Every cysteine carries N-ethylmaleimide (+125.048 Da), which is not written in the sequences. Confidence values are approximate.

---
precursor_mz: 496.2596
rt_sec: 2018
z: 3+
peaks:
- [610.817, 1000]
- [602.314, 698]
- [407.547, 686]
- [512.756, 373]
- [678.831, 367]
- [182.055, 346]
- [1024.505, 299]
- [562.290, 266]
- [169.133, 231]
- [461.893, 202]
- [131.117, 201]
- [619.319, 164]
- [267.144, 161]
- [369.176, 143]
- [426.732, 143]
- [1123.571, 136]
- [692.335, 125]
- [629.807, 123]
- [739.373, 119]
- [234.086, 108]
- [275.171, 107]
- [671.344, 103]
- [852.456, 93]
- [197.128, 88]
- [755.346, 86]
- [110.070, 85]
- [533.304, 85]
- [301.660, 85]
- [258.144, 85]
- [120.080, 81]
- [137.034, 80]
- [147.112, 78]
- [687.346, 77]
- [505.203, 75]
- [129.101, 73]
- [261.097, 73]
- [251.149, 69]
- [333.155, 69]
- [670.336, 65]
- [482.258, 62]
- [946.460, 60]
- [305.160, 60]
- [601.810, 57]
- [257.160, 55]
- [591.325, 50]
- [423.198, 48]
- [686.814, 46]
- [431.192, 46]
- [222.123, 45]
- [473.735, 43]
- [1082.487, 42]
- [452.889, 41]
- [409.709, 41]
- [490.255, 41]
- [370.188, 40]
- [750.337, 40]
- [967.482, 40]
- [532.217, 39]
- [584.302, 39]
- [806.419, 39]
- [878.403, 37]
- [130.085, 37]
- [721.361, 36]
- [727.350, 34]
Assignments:
m/z 147.112: y1
m/z 275.171: y2
m/z 602.314: y5
m/z 301.660: y5^2+
m/z 739.373: y6
m/z 370.188: y6^2+
m/z 852.456: y7
m/z 426.732: y7^2+
m/z 967.482: y8
m/z 1024.505: y9
m/z 512.756: y9^2+
m/z 1123.571: y10
m/z 562.290: y10^2+
m/z 610.817: y11^2+
m/z 407.547: y11^3+
m/z 687.346: y12^2+
m/z 267.144: b2
m/z 129.101: y1-18
m/z 130.085: y1-17
m/z 257.160: y2-18
m/z 258.144: y2-17
m/z 584.302: y5-18
m/z 721.361: y6-18
m/z 601.810: y11-18^2+
m/z 678.831: y12-17^2+
m/z 490.255: p-18^3+
m/z 169.133: int PV-28
m/z 197.128: int PV
m/z 251.149: int LH
m/z 369.176: int PVGD
m/z 423.198: int GDLH
m/z 482.258: int PVGDL
m/z 619.319: int PVGDLH
m/z 110.070: Imm-H
Rank 1: IH[+15.9949]PVGDLHPTEQK [0.90]
Matched intensity: 71%; Cleavages seen: 10 of 12; Precursor neutral mass: 1485.757 Da; Order not shown by the fragments: P9-E11

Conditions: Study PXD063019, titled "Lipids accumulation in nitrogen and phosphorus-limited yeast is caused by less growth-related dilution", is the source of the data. The study's record names Yarrowia lipolytica and Rhodotorula toruloides. Experimental condition: strain: IFO0880; material: cells; method: label-free data-dependent acquisition, Orbitrap Fusion Lumos. The peptides result from digestion with trypsin. The data were collected using HCD fragmentation.